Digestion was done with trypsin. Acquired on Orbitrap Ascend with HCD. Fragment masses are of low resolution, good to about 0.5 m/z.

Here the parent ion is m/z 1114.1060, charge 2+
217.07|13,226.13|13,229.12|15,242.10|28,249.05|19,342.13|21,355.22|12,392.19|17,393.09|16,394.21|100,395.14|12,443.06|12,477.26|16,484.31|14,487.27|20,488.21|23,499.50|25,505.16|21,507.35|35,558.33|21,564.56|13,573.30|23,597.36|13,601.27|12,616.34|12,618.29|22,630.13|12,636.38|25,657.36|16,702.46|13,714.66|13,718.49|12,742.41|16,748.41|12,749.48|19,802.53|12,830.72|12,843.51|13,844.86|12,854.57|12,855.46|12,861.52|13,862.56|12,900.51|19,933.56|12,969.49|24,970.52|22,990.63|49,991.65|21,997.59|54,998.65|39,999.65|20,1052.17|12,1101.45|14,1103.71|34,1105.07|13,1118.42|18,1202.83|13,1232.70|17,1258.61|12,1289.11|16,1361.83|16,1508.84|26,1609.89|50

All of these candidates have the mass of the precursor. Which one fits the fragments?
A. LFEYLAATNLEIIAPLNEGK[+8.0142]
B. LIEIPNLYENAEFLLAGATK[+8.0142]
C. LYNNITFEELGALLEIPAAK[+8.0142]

C
Tally of matched b and y ions: 0 for A, 1 for B and 16 for C.

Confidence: 0.99
Assignments: 394.21: y4; 1609.89: y15; 990.63: y10; 507.35: y5; 1103.71: y11; 1508.84: y14; 636.38: y6; 488.21: b4-NH3; 618.29: b5; 991.65: y10 13C; 505.16: b4; 487.27: b4-H2O; 749.48: y7; 1232.70: y12; 1361.83: y13; 477.26: a4; 702.46: b6-NH3; 226.13: y2; 1105.07: precursor-H2O 2+; 862.56: y8; 395.14: y4 13C; 601.27: b5-NH3; 933.56: y9